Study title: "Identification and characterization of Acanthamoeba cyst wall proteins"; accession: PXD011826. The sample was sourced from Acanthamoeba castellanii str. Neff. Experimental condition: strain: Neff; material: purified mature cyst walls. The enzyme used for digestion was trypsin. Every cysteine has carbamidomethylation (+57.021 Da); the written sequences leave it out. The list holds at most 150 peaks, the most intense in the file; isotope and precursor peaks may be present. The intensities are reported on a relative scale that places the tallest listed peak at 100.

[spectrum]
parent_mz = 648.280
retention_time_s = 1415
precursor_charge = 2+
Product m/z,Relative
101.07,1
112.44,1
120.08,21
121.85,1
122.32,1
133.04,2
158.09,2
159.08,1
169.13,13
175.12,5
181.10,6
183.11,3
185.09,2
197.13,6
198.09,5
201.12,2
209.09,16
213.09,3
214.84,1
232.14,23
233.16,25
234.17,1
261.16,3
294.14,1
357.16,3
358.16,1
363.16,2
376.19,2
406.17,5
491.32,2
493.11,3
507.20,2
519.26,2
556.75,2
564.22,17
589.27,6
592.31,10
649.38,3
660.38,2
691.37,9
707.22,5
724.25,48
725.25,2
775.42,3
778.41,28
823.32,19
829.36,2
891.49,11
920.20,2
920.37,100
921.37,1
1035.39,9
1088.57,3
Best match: IFDPVCGCDGR (99%)
Mods: only the fixed ones
Matched intensity: 70%
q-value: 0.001
From protein: Kazaltype serine protease inhibitor domain containing protein (ACA1_291590, L8HLQ2)
Taxon: Acanthamoeba castellanii
Measured neutral mass: 1294.545 Da
Cleavage: one end was not made by the enzyme
Stretches of unproven order: I1-F2, C8-D9
Peak annotations: 175.12 (y1 +R), 232.14 (y2 +G), 507.20 (y4 +CD), 564.22 (y5 +G), 724.25 (y6 +C), 823.32 (y7 +V), 920.37 (y8 +P), 1035.39 (y9 +D), 261.16 (b2 +IF), 376.19 (b3 +D), 158.09 (y1-NH3), 707.22 (y6-NH3), 233.16 (a2), 169.13 (int. PV-CO), 185.09 (int. DP-CO), 197.13 (int. PV), 213.09 (int. DP), 357.16 (int. PVC), 120.08 (imm(F)), 133.04 (imm(C(cam))), 234.17 (a2 13C), 358.16 (int. PVC 13C), 725.25 (y6 13C), 921.37 (y8 13C)